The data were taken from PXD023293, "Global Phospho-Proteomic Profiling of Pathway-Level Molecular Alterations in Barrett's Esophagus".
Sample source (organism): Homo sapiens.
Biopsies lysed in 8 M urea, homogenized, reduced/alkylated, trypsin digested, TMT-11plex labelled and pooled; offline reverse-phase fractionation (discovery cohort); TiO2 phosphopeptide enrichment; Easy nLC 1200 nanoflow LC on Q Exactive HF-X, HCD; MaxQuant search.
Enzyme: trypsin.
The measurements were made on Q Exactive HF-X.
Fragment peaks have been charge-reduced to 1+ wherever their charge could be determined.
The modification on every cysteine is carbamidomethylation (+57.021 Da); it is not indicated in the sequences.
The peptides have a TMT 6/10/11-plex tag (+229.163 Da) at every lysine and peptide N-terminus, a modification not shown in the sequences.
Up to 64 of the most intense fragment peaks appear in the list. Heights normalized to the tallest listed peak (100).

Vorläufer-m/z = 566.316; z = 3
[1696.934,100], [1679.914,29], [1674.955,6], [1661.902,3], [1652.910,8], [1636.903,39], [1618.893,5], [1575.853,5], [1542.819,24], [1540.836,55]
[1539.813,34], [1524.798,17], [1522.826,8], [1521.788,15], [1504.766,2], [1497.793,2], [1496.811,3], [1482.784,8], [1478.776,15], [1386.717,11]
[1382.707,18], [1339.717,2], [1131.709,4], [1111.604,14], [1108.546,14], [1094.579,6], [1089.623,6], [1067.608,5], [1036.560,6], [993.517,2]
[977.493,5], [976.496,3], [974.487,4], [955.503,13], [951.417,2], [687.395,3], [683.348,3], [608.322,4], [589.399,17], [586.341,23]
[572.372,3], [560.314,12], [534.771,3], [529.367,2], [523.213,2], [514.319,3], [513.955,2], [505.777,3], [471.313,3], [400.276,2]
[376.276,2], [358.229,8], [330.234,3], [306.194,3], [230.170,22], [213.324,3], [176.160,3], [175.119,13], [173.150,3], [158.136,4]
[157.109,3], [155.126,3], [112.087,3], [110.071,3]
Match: QLDTLGNDKGR with a sodium ion in place of a proton (+21.982 Da) (unlocalised) [very likely]
Source protein: Keratin, type II cytoskeletal 4 (KRT4, P19013); Residues: 198-208; Taxon: Homo sapiens; Observed mass: 1695.926 Da
Interpreted peaks: 175.119 y1+ | 589.399 y3+ | 505.777 y7++ | 1111.604 y8+ | 1339.717 y10+ | 358.229 b1+ | 471.313 b2+ | 586.341 b3+ | 687.395 b4+ | 1108.546 b8+ | 1522.826 b10+ | 157.109 y1-H2O+ | 572.372 y3-NH3+ | 1094.579 y8-NH3+ | 330.234 a1+ | 560.314 precursor-H2O+++ | 1696.934 precursor+ | 112.087 immonium R-NH3 | 230.170 cleaved tag